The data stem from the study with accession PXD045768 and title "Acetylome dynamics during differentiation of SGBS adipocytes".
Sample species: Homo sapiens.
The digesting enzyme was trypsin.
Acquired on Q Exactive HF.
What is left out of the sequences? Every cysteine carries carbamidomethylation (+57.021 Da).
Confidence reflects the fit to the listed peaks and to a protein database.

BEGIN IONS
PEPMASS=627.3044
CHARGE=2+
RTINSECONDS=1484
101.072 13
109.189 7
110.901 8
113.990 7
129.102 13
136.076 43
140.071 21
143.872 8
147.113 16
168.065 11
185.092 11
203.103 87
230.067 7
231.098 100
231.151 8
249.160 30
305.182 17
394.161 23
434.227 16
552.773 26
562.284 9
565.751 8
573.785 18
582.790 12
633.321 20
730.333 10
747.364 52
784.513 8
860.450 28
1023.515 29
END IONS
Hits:
1) TEYLNAQESAK	99%
Mods: none
Share of listed intensity explained: 72%
Bonds covered: 8 of 10
Protein: Staphylococcal nuclease domain-containing protein 1 (SND1, Q7KZF4)
Protein positions: 876-886
Species: Homo sapiens
Measured neutral mass: 1252.594 Da
Stretches of unproven order: T1-E2, S9-A10
Annotated peaks: 147.113 = y1, 305.182 = y3, 434.227 = y4, 562.284 = y5, 633.321 = y6, 747.364 = y7, 860.450 = y8, 1023.515 = y9, 231.098 = b2, 394.161 = b3, 129.102 = y1-H2O, 730.333 = y7-NH3, 203.103 = a2, 101.072 = immonium Q, 136.076 = immonium Y